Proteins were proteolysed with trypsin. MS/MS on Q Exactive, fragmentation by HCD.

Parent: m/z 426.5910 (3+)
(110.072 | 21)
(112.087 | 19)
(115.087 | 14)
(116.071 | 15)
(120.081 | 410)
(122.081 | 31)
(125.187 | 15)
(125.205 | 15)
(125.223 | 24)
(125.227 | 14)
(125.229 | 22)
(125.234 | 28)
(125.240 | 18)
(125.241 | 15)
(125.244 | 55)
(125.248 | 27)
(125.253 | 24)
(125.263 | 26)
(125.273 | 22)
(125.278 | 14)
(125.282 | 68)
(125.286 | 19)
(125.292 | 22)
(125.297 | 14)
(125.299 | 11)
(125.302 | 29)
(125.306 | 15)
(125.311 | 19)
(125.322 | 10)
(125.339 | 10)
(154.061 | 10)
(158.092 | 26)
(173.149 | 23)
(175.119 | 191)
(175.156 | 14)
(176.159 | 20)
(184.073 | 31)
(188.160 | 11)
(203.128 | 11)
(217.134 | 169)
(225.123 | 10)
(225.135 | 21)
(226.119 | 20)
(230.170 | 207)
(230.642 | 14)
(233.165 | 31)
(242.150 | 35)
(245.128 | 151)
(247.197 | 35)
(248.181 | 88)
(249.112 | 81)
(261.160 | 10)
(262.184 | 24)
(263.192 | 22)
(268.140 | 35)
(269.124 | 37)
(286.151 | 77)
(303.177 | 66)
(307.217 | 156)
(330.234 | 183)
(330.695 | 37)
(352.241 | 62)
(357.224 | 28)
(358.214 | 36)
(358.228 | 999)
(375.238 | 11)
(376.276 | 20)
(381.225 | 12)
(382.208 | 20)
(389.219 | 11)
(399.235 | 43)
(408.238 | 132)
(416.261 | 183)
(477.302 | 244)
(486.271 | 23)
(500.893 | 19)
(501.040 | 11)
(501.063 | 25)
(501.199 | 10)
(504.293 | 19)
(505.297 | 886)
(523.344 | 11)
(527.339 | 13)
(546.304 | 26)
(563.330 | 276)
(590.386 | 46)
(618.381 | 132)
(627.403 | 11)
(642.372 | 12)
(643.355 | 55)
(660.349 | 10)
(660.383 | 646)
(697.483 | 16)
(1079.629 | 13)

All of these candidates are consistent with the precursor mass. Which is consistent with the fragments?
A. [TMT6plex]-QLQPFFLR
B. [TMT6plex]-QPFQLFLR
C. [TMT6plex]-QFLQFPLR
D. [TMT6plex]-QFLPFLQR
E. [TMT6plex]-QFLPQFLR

[TMT6plex]-QFLPFLQR, labeled D. Number of matched b and y ions: 2 for A, 2 for B, 6 for C, 9 for D and 7 for E.

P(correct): 99%
Fragment ions: {"y1": 175.119, "y2": 303.177, "y3": 416.261, "y4": 563.330, "y5": 660.383, "y5^2": 330.695, "b1": 358.228, "b2": 505.297, "b3": 618.381, "y1-NH3": 158.092, "y2-NH3": 286.151, "y3-NH3": 399.235, "y4-NH3": 546.304, "y5-NH3": 643.355, "a1": 330.234, "a2": 477.302, "a3": 590.386, "int(PF-CO)": 217.134, "int(FL-CO)": 233.165, "int(LQ)": 242.150, "int(PF)": 245.128, "int(FL)": 261.160, "int(FLP)": 358.214, "int(FLQ)": 389.219, "int(PFLQ)": 486.271, "imm R-NH3": 112.087, "imm F": 120.081, "cleaved tag": 230.170}